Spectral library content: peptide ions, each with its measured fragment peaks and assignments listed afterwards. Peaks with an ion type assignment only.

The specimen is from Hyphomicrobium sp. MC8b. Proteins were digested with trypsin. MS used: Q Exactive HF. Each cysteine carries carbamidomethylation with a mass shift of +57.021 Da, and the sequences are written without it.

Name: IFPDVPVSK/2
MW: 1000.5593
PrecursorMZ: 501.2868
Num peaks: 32
70.066 40 immonium P
72.081 5 immonium V
84.081 11 immonium K-NH3
86.097 100 immonium L/I
120.081 85 immonium F
129.102 16 y1-H2O
130.086 5 y1-NH3
147.113 9 y1
169.133 13 internal VP-CO
185.092 9 internal PD-CO
187.108 1 internal VS
197.128 12 internal VP
213.086 37 internal PD
216.134 12 y2-H2O
233.164 60 a2
234.144 38 y2
261.160 6 b2
266.149 2 internal PVS-H2O
284.161 20 internal PVS
312.155 22 internal PDV
333.212 2 y3
360.156 2 internal FPD
371.210 22 y7²⁺
383.228 2 internal VPVS
409.210 8 internal PDVP
412.254 5 y4-H2O
430.265 72 y4
508.274 5 internal PDVPV
511.321 2 y5-H2O
529.335 22 y5
644.363 16 y6
741.415 20 y7
Est. probability: 99%

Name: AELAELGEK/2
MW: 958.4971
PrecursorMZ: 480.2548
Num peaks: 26
84.045 9 immonium E-H2O
84.081 22 immonium K-NH3
86.097 86 immonium L/I
102.055 51 immonium E
129.102 43 y1-H2O
130.086 23 y1-NH3
143.117 2 internal LG-CO
147.113 47 y1
157.133 11 internal LA-CO
171.113 3 internal LG
173.092 100 a2
185.129 17 internal LA
187.070 12 internal GE
201.087 74 b2
258.143 10 y2-H2O
276.155 4 y2
296.162 3 b3-H2O
300.154 8 internal ELG
314.170 22 b3
333.176 34 y3
371.193 4 internal AELG
446.260 32 y4
557.294 9 y5-H2O
575.303 12 y5
646.340 28 y6
759.424 22 y7
Est. probability: 99%

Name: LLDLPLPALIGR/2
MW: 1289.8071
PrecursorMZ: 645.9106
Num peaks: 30
112.087 1 immonium R-NH3
169.097 4 internal PA
175.119 6 y1
183.149 7 internal LP-CO
199.180 38 a2
201.124 5 internal LD-CO
211.144 7 internal LP
227.175 26 b2
229.117 6 internal LD
232.141 4 y2
282.181 8 internal LPA
313.704 5 y6²⁺
326.172 2 internal DLP
328.198 1 y3-NH3
342.202 53 b3
345.225 1 y3
379.234 3 internal PLPA
395.264 4 internal LPAL
439.253 2 internal LDLP
458.309 1 y4
492.319 4 internal PLPAL
529.345 1 y5
605.400 1 internal PLPALI
609.369 4 y6-NH3
626.397 28 y6
739.478 4 y7
819.504 3 y8-NH3
836.534 100 y8
949.616 11 y9
1064.639 17 y10
Est. probability: 99%